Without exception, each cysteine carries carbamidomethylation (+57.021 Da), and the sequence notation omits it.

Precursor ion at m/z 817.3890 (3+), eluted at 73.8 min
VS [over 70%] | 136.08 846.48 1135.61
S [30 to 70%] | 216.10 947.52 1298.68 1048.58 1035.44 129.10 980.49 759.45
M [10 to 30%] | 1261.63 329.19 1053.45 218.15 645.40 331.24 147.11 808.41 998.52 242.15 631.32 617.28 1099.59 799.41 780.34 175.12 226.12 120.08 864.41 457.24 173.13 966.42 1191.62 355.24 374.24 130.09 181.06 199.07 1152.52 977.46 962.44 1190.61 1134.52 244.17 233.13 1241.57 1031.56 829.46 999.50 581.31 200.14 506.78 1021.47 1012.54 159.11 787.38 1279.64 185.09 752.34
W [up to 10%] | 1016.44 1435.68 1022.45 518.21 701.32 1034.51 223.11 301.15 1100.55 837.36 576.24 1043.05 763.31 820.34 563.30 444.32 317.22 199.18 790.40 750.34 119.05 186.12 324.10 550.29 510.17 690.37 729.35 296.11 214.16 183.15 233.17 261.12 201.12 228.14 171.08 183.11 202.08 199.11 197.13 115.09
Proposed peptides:
#1 SQLQCYGESVYSTTSNSNLLAK (prob. 99%)
Modifications: only the fixed ones
Elemental formula: C103H164N28O39S
Monoisotopic mass: 2449.1431 Da
Error: +0.8 ppm
Cleavages seen: 19 of 21
Protein match: Uncharacterized protein (KIW84_040508, A0A9D5AN37)
Position in protein: 133-154
Protein's organism: Pisum sativum
Observed mass: 2449.145 Da
Ion assignments:
136.08 → imm. Y
846.48 → y8
1135.61 → y11
216.10 → b2
947.52 → y9
1298.68 → y12
1048.58 → y10
1035.44 → b9-H2O
129.10 → y1-H2O
759.45 → y7
329.19 → b3
1053.45 → b9
218.15 → y2
645.40 → y6
331.24 → y3
147.11 → y1
242.15 → int(QL)
617.28 → b5
780.34 → b6
457.24 → b4
966.42 → b8
130.09 → y1-NH3
199.07 → b2-NH3
1152.52 → b10
1134.52 → b10-H2O
1031.56 → y10-NH3
829.46 → y8-NH3
200.14 → y2-H2O
837.36 → b7
763.31 → b6-NH3
820.34 → b7-NH3
444.32 → y4
324.10 → int(CY)
690.37 → y13-H2O^2
296.11 → int(CY-CO)
214.16 → y4-NH3^2
201.12 → y2-NH3
228.14 → int(NL)
202.08 → int(SN)

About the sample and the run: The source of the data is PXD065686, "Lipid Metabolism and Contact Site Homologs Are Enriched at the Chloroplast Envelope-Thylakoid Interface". Sampled organism(s): Lathyrus oleraceus. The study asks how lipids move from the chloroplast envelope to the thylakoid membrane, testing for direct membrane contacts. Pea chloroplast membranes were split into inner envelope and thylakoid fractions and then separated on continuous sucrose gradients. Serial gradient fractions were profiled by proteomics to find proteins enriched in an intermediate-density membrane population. Conditions of this sample: material: chloroplast membrane fraction; extract: sucrose gradient membrane fraction, in-gel tryptic digest. Digestion enzyme: trypsin. Source instrument: Orbitrap Eclipse.